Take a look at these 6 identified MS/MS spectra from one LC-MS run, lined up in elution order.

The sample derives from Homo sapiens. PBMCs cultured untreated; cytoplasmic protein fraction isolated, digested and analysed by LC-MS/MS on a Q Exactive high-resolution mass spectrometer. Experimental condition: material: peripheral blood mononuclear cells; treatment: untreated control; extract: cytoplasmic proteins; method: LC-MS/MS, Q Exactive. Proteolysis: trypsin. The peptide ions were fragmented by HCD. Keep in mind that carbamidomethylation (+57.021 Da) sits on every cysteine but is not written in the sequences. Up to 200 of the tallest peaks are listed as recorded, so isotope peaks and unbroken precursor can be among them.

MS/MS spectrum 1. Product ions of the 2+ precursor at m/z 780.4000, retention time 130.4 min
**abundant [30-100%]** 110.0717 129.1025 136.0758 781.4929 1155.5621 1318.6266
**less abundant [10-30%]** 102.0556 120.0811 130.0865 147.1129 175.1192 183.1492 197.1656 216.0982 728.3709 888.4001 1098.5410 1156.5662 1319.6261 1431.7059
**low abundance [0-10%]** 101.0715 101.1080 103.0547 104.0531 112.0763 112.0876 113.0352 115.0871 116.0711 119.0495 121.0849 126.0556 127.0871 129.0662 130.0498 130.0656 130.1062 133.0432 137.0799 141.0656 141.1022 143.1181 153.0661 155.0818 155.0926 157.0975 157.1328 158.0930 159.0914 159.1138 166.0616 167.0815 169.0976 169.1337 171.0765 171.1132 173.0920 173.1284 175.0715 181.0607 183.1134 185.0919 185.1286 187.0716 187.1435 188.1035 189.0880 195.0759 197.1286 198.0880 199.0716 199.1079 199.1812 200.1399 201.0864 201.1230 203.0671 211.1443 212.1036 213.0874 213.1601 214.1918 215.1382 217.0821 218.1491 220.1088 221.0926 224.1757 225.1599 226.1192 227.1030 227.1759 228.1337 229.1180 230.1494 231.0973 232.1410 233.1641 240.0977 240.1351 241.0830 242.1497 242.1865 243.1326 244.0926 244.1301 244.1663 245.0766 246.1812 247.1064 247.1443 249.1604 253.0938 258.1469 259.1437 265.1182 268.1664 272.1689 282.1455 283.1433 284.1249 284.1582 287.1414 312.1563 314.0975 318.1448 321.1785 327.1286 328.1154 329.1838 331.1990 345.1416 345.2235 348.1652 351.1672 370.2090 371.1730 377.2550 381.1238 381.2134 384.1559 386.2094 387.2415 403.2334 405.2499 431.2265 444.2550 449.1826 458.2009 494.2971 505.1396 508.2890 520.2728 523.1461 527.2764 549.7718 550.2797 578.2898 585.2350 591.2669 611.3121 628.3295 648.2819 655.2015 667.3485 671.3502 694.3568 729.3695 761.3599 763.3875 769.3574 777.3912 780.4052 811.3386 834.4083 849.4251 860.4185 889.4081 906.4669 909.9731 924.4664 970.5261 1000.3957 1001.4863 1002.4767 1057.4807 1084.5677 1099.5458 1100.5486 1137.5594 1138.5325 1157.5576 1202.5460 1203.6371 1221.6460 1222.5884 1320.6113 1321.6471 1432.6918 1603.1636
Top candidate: KLYGPLCGYYLGR
Confidence: probable, 90%
Chemical formula: C73H110N18O18S
Error: -7.2 ppm
Residues the ladder does not order: none
Peak labels:
- 101.1080: a1
- 112.0876: imm R-NH3
- 133.0432: imm C(cam)
- 136.0758: imm Y
- 137.0799: imm Y 13C
- 158.0930: y1-NH3
- 175.1192: y1
- 214.1918: a2
- 224.1757: b2-H2O
- 225.1599: b2-NH3
- 232.1410: y2
- 242.1865: b2
- 268.1664: int GPL
- 318.1448: int YGP
- 345.2235: y3
- 371.1730: int PLC
- 377.2550: a3
- 381.1238: int CGY
- 384.1559: int GYY
- 387.2415: b3-H2O
- 405.2499: b3
- 431.2265: int LYGP
- 444.2550: b4-H2O
- 508.2890: y4
- 549.7718: y9++
- 578.2898: y10++
- 671.3502: y5
- 728.3709: y6
- 729.3695: y6 13C
- 780.4052: parent++
- 888.4001: y7
- 889.4081: y7 13C
- 1001.4863: y8
- 1098.5410: y9
- 1099.5458: y9 13C
- 1100.5486: y9 13C2
- 1138.5325: y10-NH3
- 1155.5621: y10
- 1156.5662: y10 13C
- 1318.6266: y11
- 1319.6261: y11 13C
- 1431.7059: y12

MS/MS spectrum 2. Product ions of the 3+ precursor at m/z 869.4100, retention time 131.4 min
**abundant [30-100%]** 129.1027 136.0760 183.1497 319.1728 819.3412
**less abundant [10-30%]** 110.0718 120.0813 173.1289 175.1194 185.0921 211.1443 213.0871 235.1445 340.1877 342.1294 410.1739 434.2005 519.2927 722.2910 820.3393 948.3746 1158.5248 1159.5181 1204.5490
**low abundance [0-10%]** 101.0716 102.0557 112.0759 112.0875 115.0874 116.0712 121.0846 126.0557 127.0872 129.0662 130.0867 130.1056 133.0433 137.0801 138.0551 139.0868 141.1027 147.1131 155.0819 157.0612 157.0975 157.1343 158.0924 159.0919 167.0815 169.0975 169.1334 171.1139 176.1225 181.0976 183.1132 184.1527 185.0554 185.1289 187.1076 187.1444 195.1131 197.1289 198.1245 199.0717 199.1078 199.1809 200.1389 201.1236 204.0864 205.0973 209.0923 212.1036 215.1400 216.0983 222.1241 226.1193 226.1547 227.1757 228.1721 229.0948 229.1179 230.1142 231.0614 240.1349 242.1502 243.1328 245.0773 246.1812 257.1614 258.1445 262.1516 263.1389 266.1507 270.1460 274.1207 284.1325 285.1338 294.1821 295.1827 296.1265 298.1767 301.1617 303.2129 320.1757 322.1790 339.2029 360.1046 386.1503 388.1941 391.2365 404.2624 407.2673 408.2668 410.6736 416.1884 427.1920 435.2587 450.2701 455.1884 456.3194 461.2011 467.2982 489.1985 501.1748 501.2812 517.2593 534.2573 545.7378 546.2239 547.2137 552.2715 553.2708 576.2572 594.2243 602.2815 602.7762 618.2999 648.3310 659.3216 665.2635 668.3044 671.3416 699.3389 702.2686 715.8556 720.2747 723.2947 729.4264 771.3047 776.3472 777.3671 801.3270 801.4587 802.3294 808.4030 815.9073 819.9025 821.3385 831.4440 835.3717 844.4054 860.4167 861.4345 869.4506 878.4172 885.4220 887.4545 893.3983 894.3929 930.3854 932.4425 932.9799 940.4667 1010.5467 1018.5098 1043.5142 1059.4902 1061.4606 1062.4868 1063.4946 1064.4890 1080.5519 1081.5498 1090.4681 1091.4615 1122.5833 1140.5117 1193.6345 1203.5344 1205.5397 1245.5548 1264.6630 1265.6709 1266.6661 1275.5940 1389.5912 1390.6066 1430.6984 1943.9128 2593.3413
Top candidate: YVKQPLPDEFGSSPLEPGACN(deam)GSR
Confidence: secure, 99%
Chemical formula: C113H172N30O39S
Error: -1.4 ppm
Residues the ladder does not order: Y1-V2, P5-L6, P7-F10, G11-S12
Peak labels:
- 101.0716: imm Q
- 102.0557: imm E
- 112.0875: imm R-NH3
- 120.0813: imm F
- 121.0846: imm F 13C
- 127.0872: int PG-CO
- 129.0662: int GA
- 133.0433: imm C(cam)
- 136.0760: imm Y
- 137.0801: imm Y 13C
- 155.0819: int PG
- 157.0975: int SP-CO
- 158.0924: y1-NH3
- 167.0815: int SP-H2O
- 175.1194: y1
- 176.1225: y1 13C
- 183.1497: int PL-CO
- 184.1527: int PL-CO 13C
- 185.0921: int SP
- 198.1245: int QP-CO
- 205.0973: int FG
- 209.0923: y4-NH3++
- 211.1443: int PL
- 213.0871: int PD
- 215.1400: int LE-CO
- 226.1193: int QP
- 228.1721: int VK
- 235.1445: a2
- 243.1328: int LE
- 245.0773: int DE
- 257.1614: int KQ
- 262.1516: y2
- 263.1389: b2
- 298.1767: int SPL
- 301.1617: y3-H2O
- 319.1728: y3
- 320.1757: y3 13C
- 322.1790: int PLE-H2O
- 339.2029: int QPL
- 340.1877: int PLE
- 342.1294: int PDE
- 386.1503: int PGAC
- 391.2365: b3
- 410.1739: y8++
- 410.6736: y8++ 13C
- 416.1884: y4-H2O
- 434.2005: y4
- 467.2982: int KQPL
- 489.1985: int PDEF
- 501.1748: int PGACN(deam)
- 501.2812: b4-H2O
- 519.2927: b4
- 594.2243: y5
- 665.2635: y6
- 699.3389: int PLPDEF
- 715.8556: b13-H2O++
- 722.2910: y7
- 723.2947: y7 13C
- 729.4264: b6
- 801.3270: y8-H2O
- 802.3294: y8-H2O 13C
- 819.3412: y8
- 820.3393: y8 13C
- 821.3385: y8 13C2
- 930.3854: y9-H2O
- 948.3746: y9
- 1061.4606: y10
- 1140.5117: y11-H2O
- 1158.5248: y11
- 1159.5181: y11 13C
- 1245.5548: y12
- 1389.5912: y14
- 1390.6066: y14 13C
- 1430.6984: b13-H2O

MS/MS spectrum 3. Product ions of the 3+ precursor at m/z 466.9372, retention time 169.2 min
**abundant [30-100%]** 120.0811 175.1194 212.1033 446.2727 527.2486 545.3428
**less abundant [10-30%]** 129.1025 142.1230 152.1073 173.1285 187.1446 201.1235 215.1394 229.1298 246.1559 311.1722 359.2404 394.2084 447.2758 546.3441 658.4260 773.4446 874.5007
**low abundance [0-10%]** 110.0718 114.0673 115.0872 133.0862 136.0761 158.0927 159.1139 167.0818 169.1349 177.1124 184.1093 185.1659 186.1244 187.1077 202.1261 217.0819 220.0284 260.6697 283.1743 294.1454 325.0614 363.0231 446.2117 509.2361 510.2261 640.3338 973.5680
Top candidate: LTPNVTDIVSIAR
Confidence: secure, 99%
Chemical formula: C61H107N17O20
Error: +1.4 ppm
Residues the ladder does not order: L1-T2, P3-N4, T6-D7
Peak labels:
- 158.0927: y1-NH3
- 159.1139: int VS-CO
- 173.1285: int VT-CO
- 175.1194: y1
- 184.1093: int PN-CO
- 187.1077: int VS
- 187.1446: a2
- 201.1235: int VT
- 202.1261: int VT 13C
- 212.1033: int PN
- 215.1394: b2
- 217.0819: int TD
- 229.1298: y2-NH3
- 246.1559: y2
- 311.1722: int PNV
- 359.2404: y3
- 446.2727: y4
- 447.2758: y4 13C
- 527.2486: int PNVTD
- 545.3428: y5
- 546.3441: y5 13C
- 640.3338: int PNVTDI
- 658.4260: y6
- 874.5007: y8
- 973.5680: y9

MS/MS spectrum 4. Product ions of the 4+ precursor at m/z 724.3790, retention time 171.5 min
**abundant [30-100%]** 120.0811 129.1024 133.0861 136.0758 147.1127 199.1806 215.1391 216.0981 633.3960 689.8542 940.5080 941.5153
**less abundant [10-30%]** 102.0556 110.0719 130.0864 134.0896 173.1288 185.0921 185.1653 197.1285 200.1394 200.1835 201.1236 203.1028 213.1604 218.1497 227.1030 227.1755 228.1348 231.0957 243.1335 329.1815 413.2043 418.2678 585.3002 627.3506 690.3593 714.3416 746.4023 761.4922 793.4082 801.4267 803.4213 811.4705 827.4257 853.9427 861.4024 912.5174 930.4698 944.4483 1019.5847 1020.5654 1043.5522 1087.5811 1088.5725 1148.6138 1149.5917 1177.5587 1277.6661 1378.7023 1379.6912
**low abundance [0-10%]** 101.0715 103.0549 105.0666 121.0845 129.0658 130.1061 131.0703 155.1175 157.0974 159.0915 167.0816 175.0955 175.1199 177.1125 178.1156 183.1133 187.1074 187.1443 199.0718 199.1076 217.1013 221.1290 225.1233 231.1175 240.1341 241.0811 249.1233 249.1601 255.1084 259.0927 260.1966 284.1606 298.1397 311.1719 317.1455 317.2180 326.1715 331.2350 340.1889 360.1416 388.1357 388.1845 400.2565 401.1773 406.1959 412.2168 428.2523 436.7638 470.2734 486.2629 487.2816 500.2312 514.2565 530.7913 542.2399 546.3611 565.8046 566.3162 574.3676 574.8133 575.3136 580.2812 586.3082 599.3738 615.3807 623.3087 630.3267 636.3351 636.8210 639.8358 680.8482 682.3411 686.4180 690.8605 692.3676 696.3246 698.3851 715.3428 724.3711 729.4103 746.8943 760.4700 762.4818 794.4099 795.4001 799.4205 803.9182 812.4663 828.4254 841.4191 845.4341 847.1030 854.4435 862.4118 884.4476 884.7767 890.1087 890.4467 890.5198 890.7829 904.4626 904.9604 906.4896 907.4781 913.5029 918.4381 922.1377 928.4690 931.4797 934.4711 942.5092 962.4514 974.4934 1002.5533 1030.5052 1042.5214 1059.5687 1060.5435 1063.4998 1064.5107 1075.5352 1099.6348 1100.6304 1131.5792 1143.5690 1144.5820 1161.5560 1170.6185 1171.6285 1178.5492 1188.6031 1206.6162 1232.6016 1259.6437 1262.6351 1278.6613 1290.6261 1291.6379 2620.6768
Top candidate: LLEDRIAEFTTNLTEEEEKSKSLAK
Confidence: secure, 99%
Chemical formula: C125H208N32O46
Error: -1.8 ppm
Residues the ladder does not order: D4-R5, I6-A7
Peak labels:
- 102.0556: imm E
- 120.0811: imm F
- 121.0845: imm F 13C
- 129.1024: y1-H2O
- 130.0864: y1-NH3
- 130.1061: y1-H2O 13C
- 147.1127: y1
- 185.0921: int TT-H2O
- 187.1443: int LT-CO
- 197.1285: int LT-H2O
- 199.1806: a2
- 200.1394: y2-H2O
- 200.1835: a2 13C
- 201.1236: y2-NH3
- 203.1028: int TT
- 215.1391: int LT
- 216.0981: int TN
- 217.1013: int TN 13C
- 218.1497: y2
- 221.1290: int FT-CO
- 225.1233: int LE-H2O
- 227.1755: b2
- 228.1348: int NL
- 231.0957: int TE
- 241.0811: int EE-H2O
- 243.1335: int LE
- 249.1233: int FT
- 259.0927: int EE
- 311.1719: int TNL-H2O
- 317.1455: int TTN
- 329.1815: int TNL
- 331.2350: y3
- 360.1416: int TEE
- 388.1357: int EEE
- 400.2565: y4-H2O
- 401.1773: int EDR
- 418.2678: y4
- 436.7638: y8-H2O++
- 470.2734: int RIAE
- 546.3611: y5
- 565.8046: y10-H2O++
- 574.8133: y10++
- 575.3136: y10++ 13C
- 615.3807: y6-H2O
- 627.3506: b5
- 630.3267: y11-H2O++
- 633.3960: y6
- 636.3351: b11-H2O++
- 636.8210: b11-NH3++
- 680.8482: y12-H2O++
- 689.8542: y12++
- 690.3593: y12++ 13C
- 690.8605: y12++ 13C2
- 746.4023: y13++
- 761.4922: y7
- 803.4213: y14++
- 803.9182: y14++ 13C
- 811.4705: b7
- 845.4341: y15-NH3++
- 847.1030: y22+++
- 853.9427: y15++
- 854.4435: y15++ 13C
- 890.1087: y23+++
- 890.4467: y23+++ 13C
- 890.5198: y8
- 890.7829: y23+++ 13C2
- 904.4626: y16++
- 904.9604: y16++ 13C
- 912.5174: a8
- 940.5080: b8
- 941.5153: b8 13C
- 1002.5533: y9-NH3
- 1019.5847: y9
- 1042.5214: y18++
- 1087.5811: b9
- 1131.5792: b19++
- 1148.6138: y10
- 1170.6185: b10-H2O
- 1171.6285: b10-H2O 13C
- 1188.6031: b10
- 1259.6437: y11-H2O
- 1277.6661: y11
- 1278.6613: y11 13C
- 1378.7023: y12

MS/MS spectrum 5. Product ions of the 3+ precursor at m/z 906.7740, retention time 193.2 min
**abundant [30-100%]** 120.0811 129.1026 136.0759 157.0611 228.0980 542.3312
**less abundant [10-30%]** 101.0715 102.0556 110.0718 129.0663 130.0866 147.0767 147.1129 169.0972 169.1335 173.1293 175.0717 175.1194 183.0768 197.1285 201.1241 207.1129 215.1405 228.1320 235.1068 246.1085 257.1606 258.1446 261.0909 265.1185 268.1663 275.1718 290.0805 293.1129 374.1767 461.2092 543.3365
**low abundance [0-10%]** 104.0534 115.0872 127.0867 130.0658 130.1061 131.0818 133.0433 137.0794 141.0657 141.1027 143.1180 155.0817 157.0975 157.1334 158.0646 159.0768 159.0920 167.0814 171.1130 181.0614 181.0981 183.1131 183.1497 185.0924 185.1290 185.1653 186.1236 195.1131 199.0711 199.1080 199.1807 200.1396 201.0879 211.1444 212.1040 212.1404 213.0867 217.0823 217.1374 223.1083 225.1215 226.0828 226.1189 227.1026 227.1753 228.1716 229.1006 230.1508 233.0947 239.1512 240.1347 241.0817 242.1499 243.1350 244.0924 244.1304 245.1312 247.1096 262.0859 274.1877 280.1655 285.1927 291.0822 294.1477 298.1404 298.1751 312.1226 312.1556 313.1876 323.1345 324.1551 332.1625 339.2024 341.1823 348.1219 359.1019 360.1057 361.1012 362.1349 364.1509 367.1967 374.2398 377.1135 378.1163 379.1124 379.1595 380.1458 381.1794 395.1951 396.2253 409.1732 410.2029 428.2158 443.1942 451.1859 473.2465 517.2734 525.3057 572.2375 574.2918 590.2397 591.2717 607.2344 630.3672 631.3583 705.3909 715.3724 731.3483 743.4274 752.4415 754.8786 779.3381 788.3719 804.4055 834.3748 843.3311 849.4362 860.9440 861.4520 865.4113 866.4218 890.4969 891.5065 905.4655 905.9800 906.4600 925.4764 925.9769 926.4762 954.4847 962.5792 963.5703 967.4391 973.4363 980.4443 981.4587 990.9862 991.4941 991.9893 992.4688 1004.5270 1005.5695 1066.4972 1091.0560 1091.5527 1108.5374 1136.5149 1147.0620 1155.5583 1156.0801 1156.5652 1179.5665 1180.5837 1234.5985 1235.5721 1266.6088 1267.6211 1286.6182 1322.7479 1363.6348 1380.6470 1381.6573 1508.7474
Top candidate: SSAYESLMEIVKNSAKDCYPAVQK
Confidence: secure, 99%
Chemical formula: C117H188N30O40S2
Error: -1.4 ppm
Residues the ladder does not order: S6-L7, P20-A21
Peak labels:
- 101.0715: imm Q
- 102.0556: imm E
- 104.0534: imm M
- 129.1026: y1-H2O
- 130.0866: y1-NH3
- 130.1061: y1-H2O 13C
- 133.0433: imm C(cam)
- 136.0759: imm Y
- 137.0794: imm Y 13C
- 147.0767: a2
- 147.1129: y1
- 157.0611: b2-H2O
- 158.0646: b2-H2O 13C
- 175.0717: b2
- 228.0980: b3-H2O
- 229.1006: b3-H2O 13C
- 246.1085: b3
- 247.1096: b3 13C
- 257.1606: y2-H2O
- 258.1446: y2-NH3
- 268.1663: int PAV
- 275.1718: y2
- 332.1625: int SLM
- 362.1349: int YES-H2O
- 364.1509: int AYE
- 374.1767: int LME
- 374.2398: y3
- 380.1458: int YES
- 381.1794: a4
- 396.2253: int PAVQ
- 409.1732: b4
- 461.2092: int ESLM
- 525.3057: y5-NH3
- 542.3312: y5
- 543.3365: y5 13C
- 607.2344: b6-H2O
- 705.3909: y6
- 754.8786: y13++
- 804.4055: y14++
- 860.9440: y15++
- 861.4520: y15++ 13C
- 865.4113: y7
- 866.4218: y7 13C
- 925.4764: y16++
- 925.9769: y16++ 13C
- 926.4762: y16++ 13C2
- 980.4443: y8
- 990.9862: y17++
- 1091.0560: y19++
- 1091.5527: y19++ 13C
- 1108.5374: y9
- 1147.0620: y20-NH3++
- 1155.5583: y20++
- 1179.5665: y10
- 1266.6088: y11
- 1267.6211: y11 13C
- 1286.6182: b23++
- 1363.6348: y12-NH3
- 1380.6470: y12
- 1381.6573: y12 13C
- 1508.7474: y13

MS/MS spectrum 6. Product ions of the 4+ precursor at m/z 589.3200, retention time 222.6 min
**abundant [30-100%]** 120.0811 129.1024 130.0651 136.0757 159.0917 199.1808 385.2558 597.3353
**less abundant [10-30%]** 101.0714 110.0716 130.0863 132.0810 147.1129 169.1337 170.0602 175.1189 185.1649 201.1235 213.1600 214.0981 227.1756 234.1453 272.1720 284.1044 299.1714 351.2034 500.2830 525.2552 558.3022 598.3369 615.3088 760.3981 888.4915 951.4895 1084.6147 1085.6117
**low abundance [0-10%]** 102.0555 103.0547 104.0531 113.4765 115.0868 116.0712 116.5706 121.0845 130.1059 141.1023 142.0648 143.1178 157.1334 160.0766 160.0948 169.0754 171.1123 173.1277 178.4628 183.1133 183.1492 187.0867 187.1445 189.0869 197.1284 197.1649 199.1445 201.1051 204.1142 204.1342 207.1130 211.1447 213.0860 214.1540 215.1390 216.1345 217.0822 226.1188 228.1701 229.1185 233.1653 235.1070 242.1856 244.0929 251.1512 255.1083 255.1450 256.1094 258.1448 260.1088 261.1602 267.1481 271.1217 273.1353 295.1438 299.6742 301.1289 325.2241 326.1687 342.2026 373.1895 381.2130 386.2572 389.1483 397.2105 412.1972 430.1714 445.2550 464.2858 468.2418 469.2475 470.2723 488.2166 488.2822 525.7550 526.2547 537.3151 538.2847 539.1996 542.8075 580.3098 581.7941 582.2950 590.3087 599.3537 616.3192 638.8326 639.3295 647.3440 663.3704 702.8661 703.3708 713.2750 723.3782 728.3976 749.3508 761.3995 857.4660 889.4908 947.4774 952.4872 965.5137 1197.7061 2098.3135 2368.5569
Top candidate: WNWNEWLKLPVKYPDLPR
Confidence: probable, 90%
Chemical formula: C115H164N28O26
Error: +5.8 ppm
Residues the ladder does not order: W1-N2, W3-K8, P10-V11
Peak labels:
- 102.0555: imm E
- 136.0757: imm Y
- 159.0917: imm W
- 160.0948: imm W 13C
- 175.1189: y1
- 255.1450: y2-NH3
- 272.1720: y2
- 273.1353: a2
- 284.1044: b2-NH3
- 299.1714: y5++
- 299.6742: y5++ 13C
- 301.1289: b2
- 325.2241: int PVK
- 326.1687: int PDL
- 385.2558: y3
- 386.2572: y3 13C
- 430.1714: int WNE
- 500.2830: y4
- 542.8075: y9++
- 580.3098: y5-NH3
- 597.3353: y5
- 598.3369: y5 13C
- 599.3537: y10++
- 760.3981: y6
- 761.3995: y6 13C
- 888.4915: y7
- 889.4908: y7 13C
- 1084.6147: y9
- 1085.6117: y9 13C
- 1197.7061: y10